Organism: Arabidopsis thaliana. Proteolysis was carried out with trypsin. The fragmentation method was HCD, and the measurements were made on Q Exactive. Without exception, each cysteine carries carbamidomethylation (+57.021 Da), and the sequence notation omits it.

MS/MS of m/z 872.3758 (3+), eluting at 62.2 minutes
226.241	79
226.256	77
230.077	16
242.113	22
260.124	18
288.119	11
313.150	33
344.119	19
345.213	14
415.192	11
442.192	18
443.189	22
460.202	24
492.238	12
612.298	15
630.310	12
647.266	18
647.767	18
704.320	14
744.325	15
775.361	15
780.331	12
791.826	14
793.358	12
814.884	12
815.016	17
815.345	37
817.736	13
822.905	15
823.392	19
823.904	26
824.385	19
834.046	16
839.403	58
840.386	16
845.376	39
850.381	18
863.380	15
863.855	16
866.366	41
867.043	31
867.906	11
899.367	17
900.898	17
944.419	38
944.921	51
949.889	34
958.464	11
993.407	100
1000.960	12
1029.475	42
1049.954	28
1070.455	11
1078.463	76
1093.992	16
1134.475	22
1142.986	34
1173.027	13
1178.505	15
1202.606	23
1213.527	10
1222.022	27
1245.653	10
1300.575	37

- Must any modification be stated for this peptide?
  Yes, the peptide has phosphorylation on S16.

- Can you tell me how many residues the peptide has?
  25 residues long.

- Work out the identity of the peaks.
  492.238 is y4, 744.325 is y6, 845.376 is y7, 958.464 is y8, 791.826 is y14++, 899.367 is y16++, 949.889 is y17++, 993.407 is y18++, 1049.954 is y19++, 1078.463 is y20++, 1142.986 is y21++, 1178.505 is y22++, 1222.022 is y23++, 815.016 is y23+++, 260.124 is b3, 460.202 is b5, 630.310 is b7, 793.358 is y15-H3PO4++, 850.381 is y16-H3PO4++, 900.898 is y17-H3PO4++, 944.419 is y18-H3PO4++, 1000.960 is y19-H3PO4++, 1029.475 is y20-H3PO4++, 1093.992 is y21-H3PO4++, 1134.475 is y21-NH3++, 1173.027 is y23-H3PO4++, 242.113 is b3-H2O, 313.150 is b4-H2O, 442.192 is b5-H2O, 612.298 is b7-H2O, 866.366 is p-H2O+++, 288.119 is int SAE, 815.345 is y23+++ M+1, 944.921 is y18-H3PO4++ M+1

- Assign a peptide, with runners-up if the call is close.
  TASAEGLSTNTGEEAS[+79.9663]AITHDETSR (high, 95%)